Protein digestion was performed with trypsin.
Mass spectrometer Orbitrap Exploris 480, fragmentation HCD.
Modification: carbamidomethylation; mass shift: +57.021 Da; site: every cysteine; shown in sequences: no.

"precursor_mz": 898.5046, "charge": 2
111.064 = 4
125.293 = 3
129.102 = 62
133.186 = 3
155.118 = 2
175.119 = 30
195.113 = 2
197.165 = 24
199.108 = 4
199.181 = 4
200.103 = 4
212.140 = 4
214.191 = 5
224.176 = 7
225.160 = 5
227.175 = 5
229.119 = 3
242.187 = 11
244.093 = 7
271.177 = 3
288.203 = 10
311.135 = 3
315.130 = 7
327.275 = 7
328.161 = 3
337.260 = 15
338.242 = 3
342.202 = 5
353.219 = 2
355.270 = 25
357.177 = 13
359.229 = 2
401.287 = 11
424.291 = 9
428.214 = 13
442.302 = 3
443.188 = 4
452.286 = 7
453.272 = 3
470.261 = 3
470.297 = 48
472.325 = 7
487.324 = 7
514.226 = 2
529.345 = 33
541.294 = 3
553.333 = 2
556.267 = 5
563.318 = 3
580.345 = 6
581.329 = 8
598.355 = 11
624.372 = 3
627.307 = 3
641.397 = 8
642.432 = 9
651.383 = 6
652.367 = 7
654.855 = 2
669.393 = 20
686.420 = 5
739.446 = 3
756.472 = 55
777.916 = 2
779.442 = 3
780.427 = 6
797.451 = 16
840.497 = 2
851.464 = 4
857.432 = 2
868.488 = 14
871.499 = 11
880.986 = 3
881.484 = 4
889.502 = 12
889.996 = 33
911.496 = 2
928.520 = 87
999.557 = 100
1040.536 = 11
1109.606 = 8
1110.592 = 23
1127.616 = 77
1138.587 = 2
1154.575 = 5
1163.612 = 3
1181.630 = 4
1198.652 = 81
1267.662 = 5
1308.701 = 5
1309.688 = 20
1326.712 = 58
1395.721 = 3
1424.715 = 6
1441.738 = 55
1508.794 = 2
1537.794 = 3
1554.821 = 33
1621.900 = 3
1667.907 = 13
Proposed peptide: KLLDQAQAGDNIGALLR
ID confidence: very high
Modifications: none; Chemical formula: C77H134N24O25; Bond coverage: 16 of 16; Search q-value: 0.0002; Protein: Elongation factor Tu (tuf, A0A857DGL7); Location: 270-286; Measured neutral mass: 1794.995 Da
Ions assigned: [(175.119, "y1"), (199.181, "internal-LL-CO"), (200.103, "internal-QA"), (214.191, "a2"), (224.176, "b2-H2O"), (225.160, "b2-NH3"), (227.175, "internal-LL"), (229.119, "internal-LD"), (242.187, "b2"), (244.093, "internal-DQ"), (271.177, "y2-NH3"), (288.203, "y2"), (315.130, "internal-DQA"), (327.275, "a3"), (328.161, "internal-QAQ"), (337.260, "b3-H2O"), (338.242, "b3-NH3"), (342.202, "internal-LLD"), (355.270, "b3"), (357.177, "internal-LDQ"), (401.287, "y3"), (428.214, "internal-LDQA"), (442.302, "a4"), (443.188, "internal-DQAQ"), (452.286, "b4-H2O"), (453.272, "b4-NH3"), (470.261, "internal-LLDQ"), (470.297, "b4"), (472.325, "y4"), (529.345, "y5"), (580.345, "b5-H2O"), (581.329, "b5-NH3"), (598.355, "b5"), (641.397, "a6"), (642.432, "y6"), (651.383, "b6-H2O"), (652.367, "b6-NH3"), (654.855, "y13-H2O++"), (669.393, "b6"), (739.446, "y7-NH3"), (756.472, "y7"), (777.916, "y15++"), (779.442, "b7-H2O"), (780.427, "b7-NH3"), (797.451, "b7"), (840.497, "a8"), (851.464, "b8-NH3"), (868.488, "b8"), (871.499, "y8"), (889.502, "parent-H2O++"), (889.996, "parent-NH3++"), (911.496, "y9-NH3"), (928.520, "y9"), (999.557, "y10"), (1040.536, "b10"), (1109.606, "y11-H2O"), (1110.592, "y11-NH3"), (1127.616, "y11"), (1154.575, "b11"), (1181.630, "y12-NH3"), (1198.652, "y12"), (1267.662, "b12"), (1308.701, "y13-H2O"), (1309.688, "y13-NH3"), (1326.712, "y13"), (1395.721, "b14"), (1424.715, "y14-NH3"), (1441.738, "y14"), (1508.794, "b15"), (1537.794, "y15-NH3"), (1554.821, "y15"), (1621.900, "b16"), (1667.907, "y16")]